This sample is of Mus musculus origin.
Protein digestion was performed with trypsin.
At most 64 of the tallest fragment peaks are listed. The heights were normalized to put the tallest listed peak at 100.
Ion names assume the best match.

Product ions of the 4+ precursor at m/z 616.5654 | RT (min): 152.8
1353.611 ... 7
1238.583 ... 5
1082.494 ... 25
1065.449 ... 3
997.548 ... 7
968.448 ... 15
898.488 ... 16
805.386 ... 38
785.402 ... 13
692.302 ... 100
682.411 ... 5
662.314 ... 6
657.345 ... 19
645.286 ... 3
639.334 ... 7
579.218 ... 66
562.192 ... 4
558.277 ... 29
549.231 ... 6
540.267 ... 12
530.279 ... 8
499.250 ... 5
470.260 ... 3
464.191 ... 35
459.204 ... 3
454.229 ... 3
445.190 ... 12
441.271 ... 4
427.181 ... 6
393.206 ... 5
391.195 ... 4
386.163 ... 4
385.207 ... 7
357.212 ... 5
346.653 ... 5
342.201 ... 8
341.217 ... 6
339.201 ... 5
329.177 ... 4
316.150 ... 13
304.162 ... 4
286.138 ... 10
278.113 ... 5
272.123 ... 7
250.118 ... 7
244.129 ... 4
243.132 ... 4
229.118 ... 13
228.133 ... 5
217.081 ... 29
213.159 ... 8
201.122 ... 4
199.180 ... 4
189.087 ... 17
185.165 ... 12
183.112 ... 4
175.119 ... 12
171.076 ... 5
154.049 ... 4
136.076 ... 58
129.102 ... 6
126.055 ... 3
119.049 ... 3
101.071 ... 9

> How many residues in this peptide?
Residues: 21.

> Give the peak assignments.
mz,ion
101.071,immonium Q
136.076,immonium Y
175.119,y1
185.165,internal LV-CO
189.087,a2
201.122,internal EV-CO
213.159,internal LV
217.081,b2
228.133,internal VQ
229.118,internal EV
243.132,internal EL
250.118,internal NY-CO
272.123,internal DGV
278.113,internal NY
286.138,internal IDG
304.162,y2
316.150,b3
341.217,internal LVQ
342.201,internal VEL
346.653,y5++
385.207,internal VIDG
391.195,internal NYL
427.181,b4-H2O
441.271,internal VELV
445.190,b4
464.191,y3
470.260,internal ELVQ
530.279,a5
540.267,b5-H2O
558.277,b5
562.192,y4-NH3
579.218,y4
639.334,b6-H2O
657.345,b6
692.302,y5
785.402,b7
805.386,y6
898.488,b8
968.448,y7
997.548,b9
1082.494,y8
1238.583,y10
1353.611,y11

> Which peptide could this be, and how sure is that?
SEVELVQLVIDGVNYLIDC[Carbamidomethyl]ER - almost certain, 99%

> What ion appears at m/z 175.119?
The m/z 175.119 peak is y1, meaning the last residue (R), charge 1+.

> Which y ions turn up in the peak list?
y1, y2, y3, y4, y5, y6, y7, y8, y10 and y11.